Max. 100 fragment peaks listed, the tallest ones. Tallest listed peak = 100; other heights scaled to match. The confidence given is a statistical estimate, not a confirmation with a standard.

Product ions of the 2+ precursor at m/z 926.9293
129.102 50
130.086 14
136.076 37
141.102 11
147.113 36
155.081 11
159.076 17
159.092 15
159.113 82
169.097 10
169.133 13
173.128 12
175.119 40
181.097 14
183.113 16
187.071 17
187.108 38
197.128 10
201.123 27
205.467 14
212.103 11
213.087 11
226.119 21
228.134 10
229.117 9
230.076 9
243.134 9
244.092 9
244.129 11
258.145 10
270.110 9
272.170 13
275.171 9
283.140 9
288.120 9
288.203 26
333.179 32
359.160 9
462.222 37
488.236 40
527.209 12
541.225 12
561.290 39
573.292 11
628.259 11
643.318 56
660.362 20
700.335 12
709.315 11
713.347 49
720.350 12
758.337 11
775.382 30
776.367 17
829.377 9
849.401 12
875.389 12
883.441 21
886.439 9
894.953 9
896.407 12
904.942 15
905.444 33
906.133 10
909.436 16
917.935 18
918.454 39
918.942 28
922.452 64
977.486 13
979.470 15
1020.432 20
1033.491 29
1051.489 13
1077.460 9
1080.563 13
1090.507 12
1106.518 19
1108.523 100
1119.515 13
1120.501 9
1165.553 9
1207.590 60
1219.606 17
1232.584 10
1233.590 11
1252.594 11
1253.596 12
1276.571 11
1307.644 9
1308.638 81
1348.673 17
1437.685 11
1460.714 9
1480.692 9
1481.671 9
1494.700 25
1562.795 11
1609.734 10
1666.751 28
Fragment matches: 147.11 [y1], 333.18 [y3], 462.22 [y4], 561.29 [y5], 660.36 [y6], 775.38 [y7], 922.45 [y8], 1108.52 [y9], 1207.59 [y10], 1308.64 [y11], 1437.69 [y12], 1494.70 [y13], 1609.73 [y14], 1666.75 [y15], 187.11 [b2], 244.13 [b3], 359.16 [b4], 129.10 [y1-H2O], 130.09 [y1-NH3], 258.15 [y2-H2O], 1090.51 [y9-H2O], 169.10 [b2-H2O], 226.12 [b3-H2O], 527.21 [b6-H2O], 628.26 [b7-H2O], 159.11 [a2], 917.94 [prec-H2O 2+], 159.08 [internal-GE-CO], 173.13 [internal-TV-CO], 183.11 [internal-TV-H2O], 187.07 [internal-GE], 201.12 [internal-TV], 229.12 [internal-VE], 230.08 [internal-GDG], 270.11 [internal-GET-H2O], 288.12 [internal-GET]
Match: SVGDGETVE(+57.02)FDVVEGEK
Assignment confidence: 75%
Precursor neutral mass: 1851.844 Da

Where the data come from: The sample material stems from Homo sapiens. Protease used: trypsin. Fragment spectra were generated by HCD and measured on Q Exactive HF.